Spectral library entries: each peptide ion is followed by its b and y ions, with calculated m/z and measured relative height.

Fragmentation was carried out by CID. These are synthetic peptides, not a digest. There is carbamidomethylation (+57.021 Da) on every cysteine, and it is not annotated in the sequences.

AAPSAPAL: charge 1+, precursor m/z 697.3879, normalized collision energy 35
1. 555.3137 100 y6
2. 300.1918 35 y3
3. 398.2034 33 b5
4. 566.2933 12 b7
5. 371.2289 4 y4
6. 327.1663 2 b4
7. 495.2562 2 b6

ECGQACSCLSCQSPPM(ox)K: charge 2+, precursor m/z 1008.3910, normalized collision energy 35
1. 488.2537 100 y4
2. 950.4070 94 y8
3. 1310.5537 67 y11
4. 863.3750 64 y7
5. 1528.5283 61 b13
6. 1470.5844 46 y12
7. 575.2858 39 y5
8. 1063.4911 26 y9
9. 1541.6215 26 y13
10. 1223.5217 23 y10
11. 1066.3751 21 b9
12. 1441.4963 14 b12
13. 703.3444 11 y6
14. 771.3144 11 y13²⁺
15. 735.7958 9 y12²⁺
16. 1153.4071 9 b10
17. 546.1977 7 b5
18. 655.7805 7 y11²⁺
19. 706.2283 7 b6
20. 943.8698 7 y16²⁺
21. 953.2910 7 b8
22. 1313.4377 7 b11
23. 391.2010 6 y3
24. 475.1606 4 b4
25. 835.3437 4 y14²⁺
26. 347.1020 3 b3
27. 793.2604 3 b7
28. 1726.7015 3 y15
29. 475.7072 1 y8²⁺
30. 532.2492 1 y9²⁺

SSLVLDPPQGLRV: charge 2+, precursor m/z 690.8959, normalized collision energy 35
1. 766.4570 100 y7
2. 615.3348 45 b6
3. 881.4839 36 y8
4. 994.5204 23 b10
5. 632.3564 18 b12²⁺
6. 387.2238 16 b4
7. 500.3079 14 b5
8. 1107.6045 9 b11
9. 274.1874 6 y2
10. 288.1554 5 b3
11. 547.3218 5 y10²⁺
12. 669.4042 5 y6
13. 444.2929 4 y4
14. 383.7321 3 y7²⁺
15. 603.8639 3 y11²⁺
16. 937.4989 3 b9
17. 1093.6365 3 y10
18. 441.2456 2 y8²⁺
19. 572.3515 2 y5
20. 647.3799 2 y12²⁺

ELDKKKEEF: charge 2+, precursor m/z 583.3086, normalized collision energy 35
1. 500.7691 100 b8²⁺
2. 404.7318 69 y6²⁺
3. 518.7873 53 y8²⁺
4. 680.3614 36 y5
5. 808.4564 34 y6
6. 552.2664 33 y4
7. 462.2453 31 y7²⁺
8. 923.4833 17 y7
9. 742.4457 11 b6
10. 243.6316 10 b4²⁺
11. 871.4883 10 b7
12. 614.3508 9 b5
13. 436.2478 7 b7²⁺
14. 358.1609 6 b3
15. 486.2558 6 b4
16. 166.0863 4 y1
17. 243.1339 3 b2
18. 295.1288 3 y2
19. 424.1714 3 y3
20. 1000.5309 3 b8
21. 340.6843 1 y5²⁺

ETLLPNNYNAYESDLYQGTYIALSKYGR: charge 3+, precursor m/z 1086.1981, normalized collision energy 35
1. 1400.6643 100 y24²⁺
2. 1156.5634 5 y20²⁺
3. 1238.0950 4 y21²⁺
4. 1457.2063 4 y25²⁺
5. 1295.1165 3 y22²⁺
6. 457.2657 2 b4
7. 816.9409 2 y14²⁺
8. 917.9703 2 y16²⁺
9. 1064.0233 2 y18²⁺
10. 344.1816 1 b3
11. 982.4916 1 y17²⁺

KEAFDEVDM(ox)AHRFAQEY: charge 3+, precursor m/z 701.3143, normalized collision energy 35
1. 987.4203 100 y16²⁺
2. 691.8115 63 y11²⁺
3. 922.8990 60 y15²⁺
4. 896.4096 59 b15²⁺
5. 832.3803 37 b14²⁺
6. 960.9309 28 b16²⁺
7. 887.3805 23 y14²⁺
8. 756.3328 22 y12²⁺
9. 813.3890 21 y6
10. 407.1981 18 y6²⁺
11. 584.7639 15 y9²⁺
12. 934.4153 14 b8
13. 591.2773 13 b5
14. 642.2773 12 y10²⁺
15. 723.3275 12 b12²⁺
16. 475.7276 10 y7²⁺
17. 657.2878 10 y5
18. 645.2770 9 b11²⁺
19. 311.1237 8 y2
20. 950.4479 8 y7
21. 439.1823 7 y3
22. 576.7475 7 b10²⁺
23. 329.1819 6 b3
24. 476.2504 6 b4
25. 796.8618 6 b13²⁺
26. 258.1448 5 b2
27. 720.3199 5 b6
28. 1021.4850 5 y8
29. 819.3883 4 b7
30. 467.7113 3 b8²⁺
31. 510.2195 3 y4
32. 511.2462 3 y8²⁺
33. 1168.5204 3 y9
34. 296.1423 2 b5²⁺
35. 360.6636 2 b6²⁺
36. 541.2289 2 b9²⁺
37. 1081.4507 2 b9
38. 1152.4878 2 b10
39. 238.6288 1 b4²⁺

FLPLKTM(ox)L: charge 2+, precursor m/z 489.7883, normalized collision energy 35
1. 359.7120 100 y6²⁺
2. 718.4167 70 y6
3. 261.1598 29 b2
4. 424.2409 1 b7²⁺

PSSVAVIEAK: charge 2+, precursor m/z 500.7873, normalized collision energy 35
1. 630.3821 100 y6
2. 816.4825 96 y8
3. 903.5146 50 y9
4. 460.2766 36 y4
5. 559.3450 36 y5
6. 729.4505 25 y7
7. 442.2296 23 b5
8. 218.1499 22 y2
9. 185.0921 20 b2
10. 371.1925 19 b4
11. 541.2980 19 b6
12. 783.4247 19 b8
13. 272.1241 10 b3
14. 347.1925 9 y3
15. 452.2609 7 y9²⁺
16. 654.3821 7 b7
17. 408.7449 4 y8²⁺
18. 854.4618 4 b9
19. 280.1761 3 y5²⁺
20. 315.6947 3 y6²⁺
21. 365.2289 2 y7²⁺
22. 147.1128 1 y1

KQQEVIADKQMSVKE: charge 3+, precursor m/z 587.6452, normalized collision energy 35
1. 743.3901 100 b13²⁺
2. 816.9167 90 y14²⁺
3. 807.4376 67 b14²⁺
4. 726.4145 52 b6
5. 912.4785 30 b8
6. 613.3304 29 b5
7. 514.2620 27 b4
8. 276.1554 23 y2
9. 425.2286 23 y7²⁺
10. 721.3549 23 y6
11. 688.8582 16 y12²⁺
12. 752.8875 16 y13²⁺
13. 797.4516 16 b7
14. 650.3399 15 b11²⁺
15. 462.2558 14 y4
16. 518.2606 13 y9²⁺
17. 624.3369 11 y11²⁺
18. 693.8559 11 b12²⁺
19. 1035.5139 11 y9
20. 964.4768 9 y8
21. 1040.5735 9 b9
22. 482.7420 8 y8²⁺
23. 574.8026 8 y10²⁺
24. 593.2963 7 y5
25. 849.4499 7 y7
26. 375.2238 5 y3
27. 257.1608 4 b2
28. 297.1518 3 y5²⁺
29. 385.2194 3 b3
30. 456.7429 3 b8²⁺
31. 520.7904 3 b9²⁺
32. 1148.5980 3 y10
33. 361.1811 2 y6²⁺
34. 363.7109 2 b6²⁺
35. 307.1689 1 b5²⁺
36. 399.2294 1 b7²⁺

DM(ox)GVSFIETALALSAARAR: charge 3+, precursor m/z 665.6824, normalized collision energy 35
1. 788.9439 100 y15²⁺
2. 866.9888 87 y17²⁺
3. 745.4279 16 y14²⁺
4. 419.1595 9 b4
5. 615.3517 9 y12²⁺
6. 838.4781 9 y16²⁺
7. 263.0696 8 b2
8. 320.0911 6 b3
9. 671.8937 4 y13²⁺
10. 246.1561 3 y2
11. 372.7274 3 y7²⁺
12. 875.4456 3 b17²⁺
13. 506.1915 2 b5
14. 550.8304 2 y11²⁺

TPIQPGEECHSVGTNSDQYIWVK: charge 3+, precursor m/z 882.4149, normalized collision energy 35
1. 1103.4971 100 y19²⁺
2. 1310.6376 13 y11
3. 440.2504 9 b4
4. 1224.0685 8 y21²⁺
5. 618.7693 7 b11²⁺
6. 1107.4921 7 b20²⁺
7. 432.2605 5 y3
8. 836.4665 5 y6
9. 1038.5255 5 y8
10. 668.3035 4 b12²⁺
11. 852.4098 4 b8
12. 1050.9500 4 b19²⁺
13. 1149.4994 4 b10
14. 1152.5684 4 y9
15. 1167.5264 4 y20²⁺
16. 1200.5317 4 b21²⁺
17. 1409.7059 4 y12
18. 804.3596 3 b15²⁺
19. 817.4021 3 y14²⁺
20. 897.4174 3 y15²⁺
21. 905.3890 3 b17²⁺
22. 951.4935 3 y7
23. 1250.0659 3 b22²⁺
24. 1496.7380 3 y13
25. 312.1918 2 b3
26. 545.3446 2 y4
27. 575.2533 2 b10²⁺
28. 696.8143 2 b13²⁺
29. 723.3672 2 b7
30. 747.3381 2 b14²⁺
31. 847.8755 2 b16²⁺
32. 961.9387 2 y16²⁺
33. 969.4183 2 b18²⁺
34. 1012.4404 2 b9
35. 1054.9707 2 y18²⁺
36. 1253.6161 2 y10
37. 708.4079 1 y5
38. 1026.4600 1 y17²⁺
39. 1236.5314 1 b11